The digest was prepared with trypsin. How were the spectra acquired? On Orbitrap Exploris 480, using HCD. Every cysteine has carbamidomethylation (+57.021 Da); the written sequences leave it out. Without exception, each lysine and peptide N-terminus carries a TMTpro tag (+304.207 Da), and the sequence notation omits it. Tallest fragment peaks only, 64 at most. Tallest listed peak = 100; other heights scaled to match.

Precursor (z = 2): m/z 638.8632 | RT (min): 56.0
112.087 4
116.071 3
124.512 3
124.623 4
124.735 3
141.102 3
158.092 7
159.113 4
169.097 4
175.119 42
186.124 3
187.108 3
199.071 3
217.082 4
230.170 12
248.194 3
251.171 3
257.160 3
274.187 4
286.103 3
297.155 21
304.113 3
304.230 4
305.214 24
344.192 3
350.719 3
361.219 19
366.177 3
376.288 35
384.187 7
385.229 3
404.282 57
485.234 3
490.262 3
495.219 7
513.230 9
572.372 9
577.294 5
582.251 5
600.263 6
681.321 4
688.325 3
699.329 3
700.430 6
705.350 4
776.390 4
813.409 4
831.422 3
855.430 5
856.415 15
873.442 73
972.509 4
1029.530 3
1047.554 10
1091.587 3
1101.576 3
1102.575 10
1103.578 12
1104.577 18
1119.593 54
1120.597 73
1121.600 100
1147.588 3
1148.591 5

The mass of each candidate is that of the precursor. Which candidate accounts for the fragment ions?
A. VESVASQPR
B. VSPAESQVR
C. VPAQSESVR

(C)
Count of matched b and y ions: 3 for A, 4 for B and 11 for C.

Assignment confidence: confident
Ion assignments:
y1 175.119
y2 274.187
y3 361.219
y4 490.262
y5 577.294
y6 705.350
y7 776.390
y8 873.442
b1 404.282
b3 572.372
b4 700.430
y1-NH3 158.092
y2-NH3 257.160
y3-NH3 344.192
y6-NH3 688.325
y8-H2O 855.430
y8-NH3 856.415
a1 376.288
int. SES-H2O 286.103
int. PAQ 297.155
int. SES 304.113
int. PAQS 384.187
int. PAQSE 513.230
int. PAQSES 600.263
imm R-NH3 112.087
cleaved tag 305.214